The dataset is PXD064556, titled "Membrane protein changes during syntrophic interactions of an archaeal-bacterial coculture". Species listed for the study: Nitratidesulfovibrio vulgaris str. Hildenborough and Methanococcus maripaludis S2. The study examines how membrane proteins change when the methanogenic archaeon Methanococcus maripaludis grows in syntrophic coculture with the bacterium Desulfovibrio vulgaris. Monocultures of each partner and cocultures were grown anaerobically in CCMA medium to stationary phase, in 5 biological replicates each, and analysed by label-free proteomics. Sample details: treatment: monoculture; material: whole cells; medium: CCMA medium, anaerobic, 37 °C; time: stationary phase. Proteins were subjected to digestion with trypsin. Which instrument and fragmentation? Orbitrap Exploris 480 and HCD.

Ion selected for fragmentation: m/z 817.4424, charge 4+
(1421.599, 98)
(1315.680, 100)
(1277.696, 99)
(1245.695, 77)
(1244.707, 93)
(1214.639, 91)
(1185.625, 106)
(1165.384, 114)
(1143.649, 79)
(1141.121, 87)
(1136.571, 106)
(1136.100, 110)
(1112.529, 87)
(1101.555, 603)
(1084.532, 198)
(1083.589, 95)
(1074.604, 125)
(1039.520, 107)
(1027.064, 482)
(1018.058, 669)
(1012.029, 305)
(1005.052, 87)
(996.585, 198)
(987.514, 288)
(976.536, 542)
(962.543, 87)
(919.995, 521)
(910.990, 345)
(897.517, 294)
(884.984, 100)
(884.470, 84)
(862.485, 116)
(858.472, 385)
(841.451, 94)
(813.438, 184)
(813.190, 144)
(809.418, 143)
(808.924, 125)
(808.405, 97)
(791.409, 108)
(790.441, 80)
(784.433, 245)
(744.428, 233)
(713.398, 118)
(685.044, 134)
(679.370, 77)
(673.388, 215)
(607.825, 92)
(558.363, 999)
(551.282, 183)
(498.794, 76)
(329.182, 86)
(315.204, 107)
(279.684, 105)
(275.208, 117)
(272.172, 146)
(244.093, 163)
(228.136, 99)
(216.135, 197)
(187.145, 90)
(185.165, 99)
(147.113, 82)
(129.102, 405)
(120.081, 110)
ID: SKVQNGVAIVFTPHTTSAITINENADPSVKK (0.99)
Chemical formula: C143H236N40O47 | Calculated mass: 3265.7307 Da | Bonds covered: 21 of 30 | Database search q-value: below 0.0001 | From protein: Secondary thiamine-phosphate synthase enzyme (MMP1130, Q6LY61) | Location: 29-59 | Order not fixed by the main ion series: S1-K2, Q4-V7, P13-T15, T16-S17, P27-V29
Fragment ions: y5 = 558.363, b20-H2O++ = 1018.058, y10 = 1101.555, b19++ = 976.536, b18++ = 919.995, b20++ = 1027.064, y1-H2O = 129.102, y8 = 858.472, b18-H2O++ = 910.990, y19++ = 1012.029, b9 = 897.517, y9 = 987.514, b8 = 784.433, y7 = 744.428, y6 = 673.388, b10 = 996.585, y10-NH3 = 1084.532, b2 = 216.135, precursor-NH3++++ isotope = 813.438, y10++ = 551.282, int(NE) = 244.093, precursor-NH3++++ = 813.190, b20+++ = 685.044, b21-H2O++ = 1074.604, b7 = 713.398, y2 = 275.208, y21++ = 1136.100, imm(F) = 120.081, b3 = 315.204, y22++ = 1185.625, y5++ = 279.684, y12 = 1315.680, int(VQ) = 228.136, y24++ = 1277.696, b21++ = 1083.589, y8-NH3 = 841.451, b12 = 1244.707, y11++ = 607.825, y11 = 1214.639, int(TIN) = 329.182, b17++ = 884.470, y1 = 147.113, b15++ = 790.441, b11 = 1143.649, b10++ = 498.794